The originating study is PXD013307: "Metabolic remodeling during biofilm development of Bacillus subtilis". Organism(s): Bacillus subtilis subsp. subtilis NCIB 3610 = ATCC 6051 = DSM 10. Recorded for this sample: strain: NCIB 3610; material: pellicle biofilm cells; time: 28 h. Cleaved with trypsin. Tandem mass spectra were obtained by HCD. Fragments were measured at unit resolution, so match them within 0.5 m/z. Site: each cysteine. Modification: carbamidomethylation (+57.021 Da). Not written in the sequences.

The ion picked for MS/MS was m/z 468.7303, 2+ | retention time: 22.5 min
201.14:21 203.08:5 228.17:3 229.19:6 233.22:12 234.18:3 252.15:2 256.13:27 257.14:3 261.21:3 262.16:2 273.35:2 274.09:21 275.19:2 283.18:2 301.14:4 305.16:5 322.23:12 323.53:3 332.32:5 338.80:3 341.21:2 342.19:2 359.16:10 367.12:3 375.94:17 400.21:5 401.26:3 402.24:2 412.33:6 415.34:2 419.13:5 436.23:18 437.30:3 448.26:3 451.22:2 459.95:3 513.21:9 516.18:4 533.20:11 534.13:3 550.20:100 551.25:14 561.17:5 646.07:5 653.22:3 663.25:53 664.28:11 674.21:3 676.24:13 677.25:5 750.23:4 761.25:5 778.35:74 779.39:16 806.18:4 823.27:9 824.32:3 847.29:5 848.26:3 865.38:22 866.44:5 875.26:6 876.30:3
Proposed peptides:
- ASDINNFR 0.99
Modified residues: none; Molecular formula: C39H61N13O14; Theoretical neutral mass: 935.4461 Da; Error: -0.0 ppm; Matched intensity: 66%; Bond coverage: 6 of 7; Protein match: Uncharacterized protein YtoQ (ytoQ, O34305); Protein positions: 63-70; Protein's organism: Bacillus subtilis; Neutral mass: 935.446 Da
Assignments:
* 322.23 = y2
* 436.23 = y3
* 550.20 = y4
* 663.25 = y5
* 778.35 = y6
* 865.38 = y7
* 274.09 = b3
* 305.16 = y2-17
* 419.13 = y3-17
* 533.20 = y4-17
* 847.29 = y7-18
* 256.13 = b3-18
* 359.16 = a4
* 437.30 = y3 isotope
* 534.13 = y4-17 isotope
* 551.25 = y4 isotope
* 664.28 = y5 isotope
* 779.39 = y6 isotope
* 848.26 = y7-18 isotope
* 866.44 = y7 isotope